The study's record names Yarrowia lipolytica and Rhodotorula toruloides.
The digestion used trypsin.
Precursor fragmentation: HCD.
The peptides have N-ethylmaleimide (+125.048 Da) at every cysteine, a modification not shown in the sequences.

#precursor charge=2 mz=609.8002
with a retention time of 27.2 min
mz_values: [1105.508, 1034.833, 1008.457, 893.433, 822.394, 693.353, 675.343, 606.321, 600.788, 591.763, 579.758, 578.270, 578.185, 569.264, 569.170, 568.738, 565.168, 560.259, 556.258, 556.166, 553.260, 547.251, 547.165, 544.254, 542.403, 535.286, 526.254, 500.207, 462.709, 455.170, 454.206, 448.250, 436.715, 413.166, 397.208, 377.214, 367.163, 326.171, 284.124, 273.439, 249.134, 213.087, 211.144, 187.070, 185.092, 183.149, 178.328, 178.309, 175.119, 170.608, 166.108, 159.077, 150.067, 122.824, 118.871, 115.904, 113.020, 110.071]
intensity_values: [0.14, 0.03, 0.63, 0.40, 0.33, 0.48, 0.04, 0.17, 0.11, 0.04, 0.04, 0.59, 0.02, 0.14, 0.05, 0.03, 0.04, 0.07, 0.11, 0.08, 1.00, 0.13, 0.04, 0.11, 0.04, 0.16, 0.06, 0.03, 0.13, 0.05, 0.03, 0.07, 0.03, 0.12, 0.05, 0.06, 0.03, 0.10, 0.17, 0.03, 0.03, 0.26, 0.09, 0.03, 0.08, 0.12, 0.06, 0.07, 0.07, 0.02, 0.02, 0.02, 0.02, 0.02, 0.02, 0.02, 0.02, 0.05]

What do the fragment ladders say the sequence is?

The neutral mass of the precursor (m/z 609.8002, 2+) is 1217.586 Da.

Reading the y ions from the C-terminus, with water plus a proton (19.018) as the start:
y1 175.119: +156.101 = R
y3 377.214: +202.095 = a gap that may be A + M, or T + T (this step gives no order)
y4 448.250: +71.036 = A
y5 535.286: +87.036 = S
y6 606.321: +71.035 = A
y7 693.353: +87.032 = S
y8 822.394: +129.041 = E
y9 893.433: +71.039 = A
y10 1008.457: +115.024 = D
y11 1105.508: +97.051 = P
End of the y ladder to MH+: 113.09 = L/I

b series from the N-terminal end, starting value H+ (1.007):
b2 211.144: +210.137 = a gap that may be L/I + P (this step gives no order)
b3 326.171: +115.027 = D
b4 397.208: +71.037 = A
b5 526.254: +129.046 = E

These steps get as far as LPDAESASA(202.095 Da)R, leaving the gaps open. Read L as L or I.

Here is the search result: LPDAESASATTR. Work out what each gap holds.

202.095 = TT (calculated 202.095)
Its calculated mass is 1217.589 Da, and the precursor gives 1217.586.

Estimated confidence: 99%
Labelled peaks: 159.077 int. SA, 175.119 y1, 183.149 a2, 185.092 int. PD-CO, 187.070 int. DA, 211.144 b2, 213.087 int. PD, 284.124 int. PDA, 326.171 b3, 377.214 y3, 397.208 b4, 413.166 int. PDAE, 448.250 y4, 526.254 b5, 535.286 y5, 544.254 y11-H2O²⁺, 553.260 y11²⁺, 606.321 y6, 675.343 y7-H2O, 693.353 y7, 822.394 y8, 893.433 y9, 1008.457 y10, 1105.508 y11